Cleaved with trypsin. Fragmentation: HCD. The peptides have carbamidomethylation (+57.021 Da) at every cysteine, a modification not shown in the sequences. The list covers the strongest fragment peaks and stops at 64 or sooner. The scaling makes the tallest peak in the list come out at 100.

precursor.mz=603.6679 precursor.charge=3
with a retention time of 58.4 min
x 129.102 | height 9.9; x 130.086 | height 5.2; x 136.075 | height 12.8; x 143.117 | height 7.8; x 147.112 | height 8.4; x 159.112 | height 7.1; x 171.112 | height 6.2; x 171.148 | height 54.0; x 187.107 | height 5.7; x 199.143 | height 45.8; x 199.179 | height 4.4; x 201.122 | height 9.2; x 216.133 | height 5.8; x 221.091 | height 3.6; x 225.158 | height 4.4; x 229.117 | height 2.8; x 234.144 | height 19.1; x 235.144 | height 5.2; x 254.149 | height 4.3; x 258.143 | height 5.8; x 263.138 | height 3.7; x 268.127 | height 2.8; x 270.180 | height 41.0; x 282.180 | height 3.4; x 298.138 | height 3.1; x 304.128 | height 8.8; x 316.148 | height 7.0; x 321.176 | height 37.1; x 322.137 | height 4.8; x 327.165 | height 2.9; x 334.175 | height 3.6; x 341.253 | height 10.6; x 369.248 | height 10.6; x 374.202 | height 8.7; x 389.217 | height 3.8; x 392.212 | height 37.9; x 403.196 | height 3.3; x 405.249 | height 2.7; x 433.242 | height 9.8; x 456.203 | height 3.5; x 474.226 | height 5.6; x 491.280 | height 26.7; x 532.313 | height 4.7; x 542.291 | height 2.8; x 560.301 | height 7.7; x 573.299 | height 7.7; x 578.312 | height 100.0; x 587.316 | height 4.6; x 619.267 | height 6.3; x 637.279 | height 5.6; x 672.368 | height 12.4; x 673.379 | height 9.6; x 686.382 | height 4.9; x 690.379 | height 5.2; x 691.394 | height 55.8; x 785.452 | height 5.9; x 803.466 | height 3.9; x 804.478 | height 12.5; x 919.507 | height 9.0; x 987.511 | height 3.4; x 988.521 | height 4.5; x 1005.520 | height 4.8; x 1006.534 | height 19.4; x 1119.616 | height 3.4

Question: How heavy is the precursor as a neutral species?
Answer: 1807.982 Da, where the mass equals 3 times (m/z − 1.00728).

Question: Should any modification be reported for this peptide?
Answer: No, there is none to report.

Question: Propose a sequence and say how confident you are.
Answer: VVAVYGTLSDLLSVASSK (0.99)

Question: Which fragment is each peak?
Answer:
129.102 y1-H2O
130.086 y1-NH3
136.075 Imm-Y
143.117 internal-VA-CO
147.112 y1
159.112 internal-SV-CO
171.112 internal-VA
171.148 a2
187.107 internal-SV
199.143 b2
201.122 internal-LS
216.133 y2-H2O
221.091 internal-YG
229.117 internal-DL
234.144 y2
235.144 internal-VY-CO
258.143 internal-SVA
263.138 internal-VY
270.180 b3
298.138 internal-LSD-H2O
304.128 internal-YGT-H2O
316.148 internal-LSD
321.176 y3
322.137 internal-YGT
334.175 internal-AVY
341.253 a4
369.248 b4
374.202 y4-H2O
392.212 y4
433.242 internal-VAVY
491.280 y5
532.313 b5
560.301 y6-H2O
578.312 y6
672.368 b7-H2O
673.379 y7-H2O
690.379 b7
691.394 y7
785.452 b8-H2O
803.466 b8
804.478 y8
919.507 y9
987.511 b10-H2O
988.521 y10-H2O
1005.520 b10
1006.534 y10
1119.616 y11

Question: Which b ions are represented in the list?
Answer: b2, b3, b4, b5, b7, b8 and b10.